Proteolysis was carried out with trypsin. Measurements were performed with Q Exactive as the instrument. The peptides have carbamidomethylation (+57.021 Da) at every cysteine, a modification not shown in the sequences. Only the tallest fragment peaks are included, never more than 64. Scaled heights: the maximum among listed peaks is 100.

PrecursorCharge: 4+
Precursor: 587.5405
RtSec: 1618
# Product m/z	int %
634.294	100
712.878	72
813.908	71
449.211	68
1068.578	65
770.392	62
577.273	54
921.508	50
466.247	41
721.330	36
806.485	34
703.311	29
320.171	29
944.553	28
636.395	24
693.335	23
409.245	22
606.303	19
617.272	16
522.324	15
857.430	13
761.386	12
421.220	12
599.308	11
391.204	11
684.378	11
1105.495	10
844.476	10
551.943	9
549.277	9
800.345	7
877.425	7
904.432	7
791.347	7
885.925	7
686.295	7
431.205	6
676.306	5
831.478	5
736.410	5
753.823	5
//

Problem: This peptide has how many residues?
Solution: 21 amino acid residues.

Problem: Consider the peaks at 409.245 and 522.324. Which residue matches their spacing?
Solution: Subtraction gives 113.079, which matches the residue mass of leucine or isoleucine (L/I) (113.084).

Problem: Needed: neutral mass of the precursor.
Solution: Taking the proton mass 1.00728 off the m/z and then multiplying by 4 gives 2346.133 Da.

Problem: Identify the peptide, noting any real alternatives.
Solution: RYEQGSSDGGNKFDGLNLYVK (prob. 0.99)

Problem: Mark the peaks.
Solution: 409.245 y3 +YVK, 522.324 y4 +L, 806.485 y7 +GLN, 921.508 y8 +D, 1068.578 y9 +F, 684.378 y12^2 +GNK, 712.878 y13^2 +G, 770.392 y14^2 +D, 813.908 y15^2 +S, 857.430 y16^2 +S, 885.925 y17^2 +G, 320.171 b2 +RY, 449.211 b3 +E, 577.273 b4 +Q, 634.294 b5 +G, 721.330 b6 +S, 761.386 y14-H2O^2, 877.425 y17-NH3^2, 431.205 b3-H2O, 617.272 b5-NH3, 703.311 b6-H2O, 791.347 b7-NH3, 421.220 a3, 549.277 a4, 606.303 a5, 693.335 a6